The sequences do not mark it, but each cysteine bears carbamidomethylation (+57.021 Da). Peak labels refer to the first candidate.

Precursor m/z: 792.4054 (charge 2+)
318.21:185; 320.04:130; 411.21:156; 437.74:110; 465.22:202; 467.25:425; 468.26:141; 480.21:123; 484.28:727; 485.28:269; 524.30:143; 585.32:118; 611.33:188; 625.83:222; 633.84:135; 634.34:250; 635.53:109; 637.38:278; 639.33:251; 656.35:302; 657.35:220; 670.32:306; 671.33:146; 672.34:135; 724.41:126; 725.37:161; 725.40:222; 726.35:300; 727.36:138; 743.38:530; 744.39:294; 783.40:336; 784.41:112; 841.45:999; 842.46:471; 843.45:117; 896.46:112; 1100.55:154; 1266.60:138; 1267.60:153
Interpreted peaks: y2 +IW 318.21; y6 744.39; y7 +P 841.45; y10 +TAS 1100.55; b6 484.28; b7 +T 585.32; b8 +A 656.35; b9 +S 743.38; b14 1266.60; b6-NH3 467.25; b8-NH3 639.33; b9-H2O 725.40; b9-NH3 or y6-H2O 726.35; prec-H2O^2+ 783.40; b6-NH3 isotope 468.26; b6 isotope 485.28; y7 isotope 842.46
Potential peptides:
- AANAGVTASPPTDLIW [0.90]
Modifications: none | Elemental formula: C71H110N18O23 | Calculated mass: 1582.7991 Da | Matched intensity: 61% | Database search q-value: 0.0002 | Source protein: Lamin-B1 (LMNB1, P20700) | Organism: Homo sapiens | Neutral mass: 1582.796 Da | Residues the ladder does not order: A1-V6, P11-L14, I15-W16

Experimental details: The sample is from Homo sapiens. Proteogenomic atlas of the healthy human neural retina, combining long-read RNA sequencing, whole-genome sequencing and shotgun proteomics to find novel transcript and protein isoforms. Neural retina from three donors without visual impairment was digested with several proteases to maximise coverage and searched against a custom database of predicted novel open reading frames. Conditions of this sample: material: neural retina; clinical group: healthy (no visual impairment). Protein digestion was performed with chymotrypsin. The instrument used was timsTOF Pro 2. Low-resolution MS/MS; allow 0.5 m/z on fragment masses.